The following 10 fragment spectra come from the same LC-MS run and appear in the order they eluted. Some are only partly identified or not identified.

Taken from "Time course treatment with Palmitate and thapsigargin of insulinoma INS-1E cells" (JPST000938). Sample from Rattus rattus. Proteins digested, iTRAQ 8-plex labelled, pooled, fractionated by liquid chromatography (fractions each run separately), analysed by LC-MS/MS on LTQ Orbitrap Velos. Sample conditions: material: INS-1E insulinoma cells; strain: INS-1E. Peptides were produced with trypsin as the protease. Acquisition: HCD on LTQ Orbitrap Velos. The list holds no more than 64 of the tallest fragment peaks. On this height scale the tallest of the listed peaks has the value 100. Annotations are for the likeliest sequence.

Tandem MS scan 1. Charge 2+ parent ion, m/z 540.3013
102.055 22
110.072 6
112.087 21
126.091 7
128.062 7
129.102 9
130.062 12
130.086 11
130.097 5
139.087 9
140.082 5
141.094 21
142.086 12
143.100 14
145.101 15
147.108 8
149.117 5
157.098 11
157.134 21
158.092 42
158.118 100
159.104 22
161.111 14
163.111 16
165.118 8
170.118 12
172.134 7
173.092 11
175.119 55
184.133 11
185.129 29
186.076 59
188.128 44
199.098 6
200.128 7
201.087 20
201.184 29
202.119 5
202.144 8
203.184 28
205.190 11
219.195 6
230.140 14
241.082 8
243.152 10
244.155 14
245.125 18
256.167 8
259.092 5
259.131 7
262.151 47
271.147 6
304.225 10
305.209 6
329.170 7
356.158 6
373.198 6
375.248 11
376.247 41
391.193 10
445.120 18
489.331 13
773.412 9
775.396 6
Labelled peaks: 175.119 [y1+], 262.151 [y2+], 391.193 [y3+], 376.247 [b1+], 489.331 [b2+], 158.092 [y1-NH3+], 245.125 [y2-NH3+], 102.055 [imm. E], 112.087 [imm. R-NH3], 305.209 [whole tag]
Peptide matches:
1. (itraq8)-ALAEESR [fair]
2. (itraq8)-AELAESR [speculative]
Another sequence also explains some of the peaks.
Precursor neutral mass: 1078.588 Da

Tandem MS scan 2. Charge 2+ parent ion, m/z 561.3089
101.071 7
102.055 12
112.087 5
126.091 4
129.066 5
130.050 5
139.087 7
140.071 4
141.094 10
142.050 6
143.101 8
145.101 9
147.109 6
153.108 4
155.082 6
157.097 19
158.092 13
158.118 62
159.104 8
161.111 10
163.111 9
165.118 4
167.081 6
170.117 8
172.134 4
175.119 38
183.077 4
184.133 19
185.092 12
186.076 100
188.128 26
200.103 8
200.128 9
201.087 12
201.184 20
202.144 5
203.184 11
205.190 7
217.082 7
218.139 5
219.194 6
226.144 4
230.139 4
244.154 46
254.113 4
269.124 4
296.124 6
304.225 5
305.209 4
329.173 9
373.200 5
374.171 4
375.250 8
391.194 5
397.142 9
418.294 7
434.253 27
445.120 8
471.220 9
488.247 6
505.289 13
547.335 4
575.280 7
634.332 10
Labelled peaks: 175.119 [y1+], 391.194 [y3+], 488.247 [y4+], 575.280 [y5+], 418.294 [b1+], 547.335 [b2+], 158.092 [y1-NH3+], 374.171 [y3-NH3+], 471.220 [y4-NH3+], 102.055 [imm. E], 112.087 [imm. R-NH3], 305.209 [whole tag]
Peptide matches:
1. (itraq8)-LESPSER [fair]
2. (itraq8)-ELSSEPR [speculative]
Another sequence also explains some of the peaks.
Precursor neutral mass: 1120.603 Da

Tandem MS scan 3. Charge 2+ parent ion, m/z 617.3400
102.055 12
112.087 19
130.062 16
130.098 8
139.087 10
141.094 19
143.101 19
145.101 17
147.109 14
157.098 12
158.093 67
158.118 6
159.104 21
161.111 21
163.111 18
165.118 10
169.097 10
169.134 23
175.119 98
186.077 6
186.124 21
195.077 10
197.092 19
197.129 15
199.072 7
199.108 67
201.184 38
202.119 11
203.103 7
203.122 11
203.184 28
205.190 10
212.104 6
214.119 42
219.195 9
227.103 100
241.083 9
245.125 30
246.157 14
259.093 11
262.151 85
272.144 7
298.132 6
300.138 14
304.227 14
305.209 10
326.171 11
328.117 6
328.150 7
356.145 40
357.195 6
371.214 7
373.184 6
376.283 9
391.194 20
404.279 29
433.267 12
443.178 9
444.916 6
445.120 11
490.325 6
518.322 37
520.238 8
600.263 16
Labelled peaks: 175.119 [y1+], 262.151 [y2+], 391.194 [y3+], 520.238 [y4+], 404.279 [b1+], 518.322 [b2+], 158.093 [y1-NH3+], 245.125 [y2-NH3+], 373.184 [y3-H2O+], 600.263 [y5-NH3+], 376.283 [a1+], 490.325 [a2+], 326.171 [int(VPE)], 356.145 [int(PEE)], 443.178 [int(PEES)], 102.055 [imm. E], 112.087 [imm. R-NH3], 305.209 [whole tag]
Peptide matches:
1. (itraq8)-VNVPEESR [good]
Formula: C45[13C]7H88N15[15N]O18
Precursor neutral mass: 1232.665 Da

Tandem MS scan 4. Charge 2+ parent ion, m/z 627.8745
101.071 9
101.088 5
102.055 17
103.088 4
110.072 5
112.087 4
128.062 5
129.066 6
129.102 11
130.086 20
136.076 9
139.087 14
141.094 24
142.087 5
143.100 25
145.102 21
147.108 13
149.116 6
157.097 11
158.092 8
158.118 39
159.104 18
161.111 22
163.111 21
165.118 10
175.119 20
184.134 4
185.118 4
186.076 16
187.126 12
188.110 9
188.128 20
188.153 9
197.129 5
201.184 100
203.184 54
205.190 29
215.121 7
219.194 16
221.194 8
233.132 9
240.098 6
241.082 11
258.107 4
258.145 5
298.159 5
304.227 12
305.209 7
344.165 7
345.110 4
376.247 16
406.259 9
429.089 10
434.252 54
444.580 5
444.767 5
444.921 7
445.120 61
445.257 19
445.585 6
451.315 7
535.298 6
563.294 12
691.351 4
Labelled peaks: 451.315 [y1+], 691.351 [b6+], 305.209 [whole tag]
Peptide matches:
1. (ac)-MIFLGSIK(itraq8) [tentative]
Precursor neutral mass: 1253.734 Da

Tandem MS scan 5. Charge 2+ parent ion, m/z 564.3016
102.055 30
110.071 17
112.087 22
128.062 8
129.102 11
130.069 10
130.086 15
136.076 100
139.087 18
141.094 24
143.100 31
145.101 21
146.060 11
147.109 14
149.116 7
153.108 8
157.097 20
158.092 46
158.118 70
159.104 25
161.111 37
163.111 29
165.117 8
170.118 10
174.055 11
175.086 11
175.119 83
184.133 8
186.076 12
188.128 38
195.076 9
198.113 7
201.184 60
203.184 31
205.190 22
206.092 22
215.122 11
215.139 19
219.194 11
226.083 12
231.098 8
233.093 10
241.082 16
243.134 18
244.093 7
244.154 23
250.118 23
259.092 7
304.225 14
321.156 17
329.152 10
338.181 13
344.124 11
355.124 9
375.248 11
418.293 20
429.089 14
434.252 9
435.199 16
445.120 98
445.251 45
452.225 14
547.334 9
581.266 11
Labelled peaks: -
Peptide matches: unidentified
Precursor neutral mass: 1126.589 Da

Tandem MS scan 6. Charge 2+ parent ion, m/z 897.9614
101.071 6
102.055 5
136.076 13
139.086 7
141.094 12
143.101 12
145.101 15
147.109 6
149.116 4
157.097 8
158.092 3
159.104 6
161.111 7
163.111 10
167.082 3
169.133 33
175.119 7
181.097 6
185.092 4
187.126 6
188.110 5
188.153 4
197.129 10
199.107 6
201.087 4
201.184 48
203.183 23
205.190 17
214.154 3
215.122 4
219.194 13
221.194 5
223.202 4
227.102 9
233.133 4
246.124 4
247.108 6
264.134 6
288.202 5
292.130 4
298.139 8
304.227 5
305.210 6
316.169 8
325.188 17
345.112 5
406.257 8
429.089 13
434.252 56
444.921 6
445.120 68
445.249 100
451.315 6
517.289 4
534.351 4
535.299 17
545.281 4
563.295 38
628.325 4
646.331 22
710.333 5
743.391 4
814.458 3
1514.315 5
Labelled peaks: -
Peptide matches: unassigned
Precursor neutral mass: 1793.908 Da

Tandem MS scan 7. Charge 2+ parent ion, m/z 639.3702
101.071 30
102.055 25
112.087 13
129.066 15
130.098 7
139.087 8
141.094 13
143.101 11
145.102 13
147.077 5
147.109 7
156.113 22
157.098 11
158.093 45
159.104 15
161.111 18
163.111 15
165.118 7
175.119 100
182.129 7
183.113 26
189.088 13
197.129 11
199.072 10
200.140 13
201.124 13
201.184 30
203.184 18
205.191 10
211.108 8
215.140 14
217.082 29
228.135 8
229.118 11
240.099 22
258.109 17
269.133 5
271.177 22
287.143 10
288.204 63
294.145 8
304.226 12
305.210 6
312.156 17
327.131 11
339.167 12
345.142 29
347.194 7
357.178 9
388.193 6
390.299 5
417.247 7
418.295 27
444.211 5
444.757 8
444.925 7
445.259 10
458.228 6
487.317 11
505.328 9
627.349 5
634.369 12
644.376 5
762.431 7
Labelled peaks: 175.119 [y1+], 288.204 [y2+], 417.247 [y3+], 644.376 [y5+], 418.295 [b1+], 505.328 [b2+], 634.369 [b3+], 762.431 [b4+], 158.093 [y1-NH3+], 271.177 [y2-NH3+], 627.349 [y5-NH3+], 487.317 [b2-H2O+], 390.299 [a1+], 327.131 [int(SEQ-H2O)], 339.167 [int(EQV-H2O)], 345.142 [int(SEQ)], 357.178 [int(EQV)], 444.211 [int(SEQV)], 101.071 [imm. Q], 102.055 [imm. E], 112.087 [imm. R-NH3], 305.210 [whole tag]
Peptide matches:
1. (itraq8)-LSEQVELR [good]
Formula: C48[13C]7H96N15[15N]O18
Precursor neutral mass: 1276.726 Da

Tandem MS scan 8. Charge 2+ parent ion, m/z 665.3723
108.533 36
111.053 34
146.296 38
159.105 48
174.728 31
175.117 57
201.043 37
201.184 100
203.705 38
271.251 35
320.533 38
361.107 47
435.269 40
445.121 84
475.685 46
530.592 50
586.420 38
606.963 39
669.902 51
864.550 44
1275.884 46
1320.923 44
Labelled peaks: -
Peptide matches: unknown
Precursor neutral mass: 1328.730 Da

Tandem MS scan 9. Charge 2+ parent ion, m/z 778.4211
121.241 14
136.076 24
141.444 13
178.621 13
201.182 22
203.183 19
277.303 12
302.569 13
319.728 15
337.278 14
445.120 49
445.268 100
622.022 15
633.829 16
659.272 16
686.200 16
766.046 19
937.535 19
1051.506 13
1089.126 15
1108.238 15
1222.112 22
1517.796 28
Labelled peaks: -
Peptide matches: no reliable match
Precursor neutral mass: 1554.828 Da

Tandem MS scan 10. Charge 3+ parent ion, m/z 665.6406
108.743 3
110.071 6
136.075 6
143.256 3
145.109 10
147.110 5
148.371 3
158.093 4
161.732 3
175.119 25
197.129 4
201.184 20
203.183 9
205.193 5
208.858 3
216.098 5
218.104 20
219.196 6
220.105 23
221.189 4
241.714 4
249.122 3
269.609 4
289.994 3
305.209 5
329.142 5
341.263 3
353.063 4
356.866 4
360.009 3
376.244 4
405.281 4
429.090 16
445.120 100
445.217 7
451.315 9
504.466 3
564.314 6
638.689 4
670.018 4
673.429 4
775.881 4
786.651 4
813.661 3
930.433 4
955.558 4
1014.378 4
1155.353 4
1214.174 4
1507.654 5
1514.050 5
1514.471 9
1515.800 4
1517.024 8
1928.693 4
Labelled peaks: -
Peptide matches: none found
Precursor neutral mass: 1993.900 Da